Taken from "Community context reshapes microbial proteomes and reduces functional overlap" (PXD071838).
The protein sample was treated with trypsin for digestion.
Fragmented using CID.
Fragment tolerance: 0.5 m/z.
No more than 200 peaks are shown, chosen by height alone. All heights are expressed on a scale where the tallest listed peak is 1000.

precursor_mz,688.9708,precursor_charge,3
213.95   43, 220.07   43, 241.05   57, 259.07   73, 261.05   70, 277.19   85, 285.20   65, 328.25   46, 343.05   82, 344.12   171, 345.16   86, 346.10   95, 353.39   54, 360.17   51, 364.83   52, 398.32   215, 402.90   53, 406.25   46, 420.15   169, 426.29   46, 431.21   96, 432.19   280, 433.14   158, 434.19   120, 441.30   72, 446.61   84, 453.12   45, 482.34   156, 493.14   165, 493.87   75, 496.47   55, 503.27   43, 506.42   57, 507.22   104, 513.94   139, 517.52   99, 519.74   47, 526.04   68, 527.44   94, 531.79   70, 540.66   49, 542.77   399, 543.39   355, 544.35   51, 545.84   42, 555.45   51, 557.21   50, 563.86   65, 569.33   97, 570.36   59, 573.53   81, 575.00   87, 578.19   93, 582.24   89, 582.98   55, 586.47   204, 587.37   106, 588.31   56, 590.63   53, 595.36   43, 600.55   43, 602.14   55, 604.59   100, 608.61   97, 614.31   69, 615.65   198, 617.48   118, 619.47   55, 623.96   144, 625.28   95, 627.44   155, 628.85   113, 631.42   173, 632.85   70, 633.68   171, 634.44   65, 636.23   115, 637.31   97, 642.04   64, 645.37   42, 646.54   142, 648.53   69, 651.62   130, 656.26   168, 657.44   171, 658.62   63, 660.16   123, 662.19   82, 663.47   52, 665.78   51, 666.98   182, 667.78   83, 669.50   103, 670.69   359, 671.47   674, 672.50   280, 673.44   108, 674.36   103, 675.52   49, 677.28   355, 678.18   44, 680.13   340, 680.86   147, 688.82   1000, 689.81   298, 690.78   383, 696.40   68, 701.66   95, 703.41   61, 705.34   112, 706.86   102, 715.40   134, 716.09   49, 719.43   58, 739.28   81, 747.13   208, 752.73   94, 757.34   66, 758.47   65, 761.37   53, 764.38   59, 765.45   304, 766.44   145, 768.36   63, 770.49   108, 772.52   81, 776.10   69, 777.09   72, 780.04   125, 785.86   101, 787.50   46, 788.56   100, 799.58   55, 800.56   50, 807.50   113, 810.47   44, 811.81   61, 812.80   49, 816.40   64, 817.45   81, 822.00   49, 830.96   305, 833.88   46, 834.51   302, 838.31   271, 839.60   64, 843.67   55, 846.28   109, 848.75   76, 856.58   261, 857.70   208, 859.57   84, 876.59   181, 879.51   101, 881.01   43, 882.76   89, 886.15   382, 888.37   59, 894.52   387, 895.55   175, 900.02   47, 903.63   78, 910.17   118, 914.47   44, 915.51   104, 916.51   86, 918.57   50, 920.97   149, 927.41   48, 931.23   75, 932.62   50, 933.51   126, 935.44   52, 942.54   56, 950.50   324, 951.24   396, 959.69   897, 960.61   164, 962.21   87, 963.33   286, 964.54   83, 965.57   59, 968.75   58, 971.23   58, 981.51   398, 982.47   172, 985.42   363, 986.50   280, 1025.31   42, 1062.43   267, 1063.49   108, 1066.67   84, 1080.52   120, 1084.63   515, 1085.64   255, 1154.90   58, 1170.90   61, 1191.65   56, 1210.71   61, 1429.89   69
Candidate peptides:
  AAAALEETVEVSEEETEEE (prob. 99%)
Formula: C84H133N19O41; Calculated mass: 2063.8906 Da; Bond coverage: 13 of 18; Protein: DNA-directed RNA polymerase subunit omega (rpoZ, A0A1M5X433); Location: 98-116; Order not shown by the fragments: E7-V9
Peak identities: 959.69 -> b18(2+), 1084.63 -> b11, 542.77 -> b11(2+), 981.51 -> y8, 894.52 -> y7, 886.15 -> b17-H2O(2+), 985.42 -> b10, 950.50 -> b18-H2O(2+), 765.45 -> y6, 986.50 -> b10 iso1, 856.58 -> b9, 1085.64 -> b11 iso1, 398.32 -> b5, 586.47 -> b12(2+), 895.55 -> y7 iso1, 982.47 -> y8 iso1, 766.44 -> y6 iso1, 715.40 -> b14(2+), 780.04 -> b15(2+), 1080.52 -> y9, 636.23 -> y5, 507.22 -> y4, 527.44 -> b6, 277.19 -> y2, 1429.89 -> b14, 285.20 -> b4, 406.25 -> y3